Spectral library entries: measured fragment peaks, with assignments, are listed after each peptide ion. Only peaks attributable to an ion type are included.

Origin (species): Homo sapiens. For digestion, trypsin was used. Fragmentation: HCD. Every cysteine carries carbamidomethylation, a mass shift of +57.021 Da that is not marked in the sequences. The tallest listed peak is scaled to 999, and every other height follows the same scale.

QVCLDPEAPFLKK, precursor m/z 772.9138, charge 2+
101.071   214 (a(1))
102.056   58 (immonium E)
120.081   422 (immonium F)
129.102   999 (y(1)-H2O)
130.086   276 (y(1)-NH3)
133.043   399 (immonium C(cam))
147.113   361 (y(1))
200.139   328 (a(2))
210.123   48 (b(2)-H2O)
228.133   194 (b(2))
275.208   60 (y(2))
298.139   155 (int PEA)
358.213   139 (int PFL)
370.151   64 (b(3)-H2O)
371.136   341 (b(3)-NH3)
389.148   192 (int CLD)
486.309   71 (int PFLK)
598.261   252 (b(5)-H2O)
632.414   241 (y(5))
703.445   131 (y(6))
929.546   445 (y(8))
1044.575   68 (y(9))
Confidence: very strong